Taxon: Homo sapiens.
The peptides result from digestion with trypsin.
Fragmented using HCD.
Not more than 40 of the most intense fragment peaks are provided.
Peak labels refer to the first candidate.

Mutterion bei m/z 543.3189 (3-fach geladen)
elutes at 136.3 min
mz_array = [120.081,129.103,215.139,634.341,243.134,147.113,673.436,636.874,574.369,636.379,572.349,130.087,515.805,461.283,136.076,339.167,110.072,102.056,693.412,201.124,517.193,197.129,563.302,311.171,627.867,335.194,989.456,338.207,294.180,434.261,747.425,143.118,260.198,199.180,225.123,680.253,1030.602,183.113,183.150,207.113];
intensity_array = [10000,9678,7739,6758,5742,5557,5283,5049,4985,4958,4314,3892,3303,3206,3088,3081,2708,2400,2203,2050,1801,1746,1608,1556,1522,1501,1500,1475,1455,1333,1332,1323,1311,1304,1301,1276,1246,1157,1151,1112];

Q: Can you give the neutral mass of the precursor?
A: The expression (m/z − 1.00728) × 3 evaluates to 1626.935 Da.

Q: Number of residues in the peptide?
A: It contains 15 residues.

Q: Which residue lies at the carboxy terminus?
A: Lysine (K)

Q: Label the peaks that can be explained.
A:
ion	m/z
y1	147.113
y4	461.283
y5	574.369
y6	673.436
y10	1030.602
y10++	515.805
y11++	572.349
y12++	636.874
y13++	693.412
b2	243.134
y1-H2O	129.103
y1-NH3	130.087
y12-H2O++	627.867
b2-H2O	225.123
b3-H2O	338.207
a1	102.056
a2	215.139

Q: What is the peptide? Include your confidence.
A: ELLELGSNVVIASRK
Posterior probability: 99%